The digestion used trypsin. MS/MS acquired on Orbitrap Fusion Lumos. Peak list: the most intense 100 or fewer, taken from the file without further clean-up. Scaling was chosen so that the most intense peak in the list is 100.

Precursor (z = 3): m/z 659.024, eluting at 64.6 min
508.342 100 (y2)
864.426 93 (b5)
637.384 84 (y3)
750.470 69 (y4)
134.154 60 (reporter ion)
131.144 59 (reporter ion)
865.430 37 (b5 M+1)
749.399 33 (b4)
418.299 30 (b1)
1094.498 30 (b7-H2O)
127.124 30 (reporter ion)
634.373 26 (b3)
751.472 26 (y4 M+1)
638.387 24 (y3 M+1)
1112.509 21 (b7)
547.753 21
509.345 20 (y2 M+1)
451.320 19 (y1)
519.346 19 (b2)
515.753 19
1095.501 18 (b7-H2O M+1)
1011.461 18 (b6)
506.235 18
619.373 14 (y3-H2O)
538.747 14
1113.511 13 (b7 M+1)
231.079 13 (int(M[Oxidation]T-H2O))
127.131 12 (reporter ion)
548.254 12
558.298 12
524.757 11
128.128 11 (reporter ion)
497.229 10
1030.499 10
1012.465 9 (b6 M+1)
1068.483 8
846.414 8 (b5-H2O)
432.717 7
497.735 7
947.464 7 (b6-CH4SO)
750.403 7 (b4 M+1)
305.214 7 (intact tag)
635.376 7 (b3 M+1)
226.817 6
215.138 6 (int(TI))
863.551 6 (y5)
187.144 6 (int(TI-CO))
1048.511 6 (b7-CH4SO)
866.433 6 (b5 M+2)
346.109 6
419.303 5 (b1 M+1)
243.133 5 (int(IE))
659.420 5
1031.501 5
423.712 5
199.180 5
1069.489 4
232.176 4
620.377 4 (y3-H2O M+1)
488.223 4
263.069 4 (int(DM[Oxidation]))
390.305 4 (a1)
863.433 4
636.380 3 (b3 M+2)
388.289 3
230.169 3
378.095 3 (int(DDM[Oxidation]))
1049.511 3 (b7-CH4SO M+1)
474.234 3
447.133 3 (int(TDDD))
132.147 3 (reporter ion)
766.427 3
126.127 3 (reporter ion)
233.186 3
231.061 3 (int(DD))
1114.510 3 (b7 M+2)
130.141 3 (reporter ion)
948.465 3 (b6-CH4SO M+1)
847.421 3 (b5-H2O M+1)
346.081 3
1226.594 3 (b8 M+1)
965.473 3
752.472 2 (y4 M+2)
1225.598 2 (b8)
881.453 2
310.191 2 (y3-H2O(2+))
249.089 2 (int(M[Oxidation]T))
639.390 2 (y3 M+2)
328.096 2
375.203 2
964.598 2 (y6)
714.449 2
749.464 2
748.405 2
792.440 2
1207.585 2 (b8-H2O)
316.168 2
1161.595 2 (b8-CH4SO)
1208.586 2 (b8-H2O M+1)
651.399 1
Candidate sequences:
1. [TMTpro]-LTDDDM[Oxidation]TIIEGK[TMTpro], 99%
Matched intensity: 82% | Bonds covered: 11 of 11 | Residues whose order the peaks leave open: none